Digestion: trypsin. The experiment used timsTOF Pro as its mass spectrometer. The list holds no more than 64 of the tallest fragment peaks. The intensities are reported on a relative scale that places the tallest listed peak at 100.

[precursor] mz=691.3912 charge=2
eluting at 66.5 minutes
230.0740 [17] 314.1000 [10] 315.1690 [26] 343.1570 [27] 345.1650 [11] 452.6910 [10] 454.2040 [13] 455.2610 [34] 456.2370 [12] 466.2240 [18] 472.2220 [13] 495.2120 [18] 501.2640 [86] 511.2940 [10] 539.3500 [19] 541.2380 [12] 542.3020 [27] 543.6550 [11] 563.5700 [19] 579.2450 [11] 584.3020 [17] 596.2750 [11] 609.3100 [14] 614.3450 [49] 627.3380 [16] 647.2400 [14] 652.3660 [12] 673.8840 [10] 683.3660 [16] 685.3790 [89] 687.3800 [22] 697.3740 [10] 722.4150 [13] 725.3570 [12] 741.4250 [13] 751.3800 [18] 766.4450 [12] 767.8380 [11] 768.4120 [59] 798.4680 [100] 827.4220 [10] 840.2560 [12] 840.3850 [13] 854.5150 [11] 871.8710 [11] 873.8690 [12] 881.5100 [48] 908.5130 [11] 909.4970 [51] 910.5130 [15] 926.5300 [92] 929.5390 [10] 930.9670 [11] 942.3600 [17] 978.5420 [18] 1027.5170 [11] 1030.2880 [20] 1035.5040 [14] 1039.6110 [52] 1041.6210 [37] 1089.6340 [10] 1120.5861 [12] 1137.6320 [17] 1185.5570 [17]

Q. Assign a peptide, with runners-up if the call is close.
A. GGDIIQLALPEQK
Assignment confidence: 0.99

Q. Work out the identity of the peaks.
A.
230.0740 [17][b3] 314.1000 [10][?] 315.1690 [26][?] 343.1570 [27][b4] 345.1650 [11][?] 452.6910 [10][?] 454.2040 [13][?] 455.2610 [34][y8-NH3++] 456.2370 [12][b5] 466.2240 [18][?] 472.2220 [13][?] 495.2120 [18][?] 501.2640 [86][y4] 511.2940 [10][y9-H2O++] 539.3500 [19][?] 541.2380 [12][?] 542.3020 [27][?] 543.6550 [11][?] 563.5700 [19][?] 579.2450 [11][?] 584.3020 [17][b6] 596.2750 [11][?] 609.3100 [14][?] 614.3450 [49][y5] 627.3380 [16][?] 647.2400 [14][?] 652.3660 [12][?] 673.8840 [10][?] 683.3660 [16][?] 685.3790 [89][y6] 687.3800 [22][?] 697.3740 [10][b7] 722.4150 [13][?] 725.3570 [12][?] 741.4250 [13][?] 751.3800 [18][b8-NH3] 766.4450 [12][?] 767.8380 [11][?] 768.4120 [59][b8] 798.4680 [100][y7] 827.4220 [10][?] 840.2560 [12][?] 840.3850 [13][?] 854.5150 [11][?] 871.8710 [11][?] 873.8690 [12][?] 881.5100 [48][b9] 908.5130 [11][y8-H2O] 909.4970 [51][y8-NH3] 910.5130 [15][?] 926.5300 [92][y8] 929.5390 [10][?] 930.9670 [11][?] 942.3600 [17][?] 978.5420 [18][b10] 1027.5170 [11][?] 1030.2880 [20][?] 1035.5040 [14][?] 1039.6110 [52][y9] 1041.6210 [37][?] 1089.6340 [10][?] 1120.5861 [12][?] 1137.6320 [17][?] 1185.5570 [17][?]

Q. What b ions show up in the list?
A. b3, b4, b5, b6, b7, b8, b9 and b10.

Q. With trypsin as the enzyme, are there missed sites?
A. None.

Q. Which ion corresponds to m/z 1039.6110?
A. The ion at m/z 1039.6110 is y9, corresponding to the last 9 residues (IQLALPEQK), charge 1+.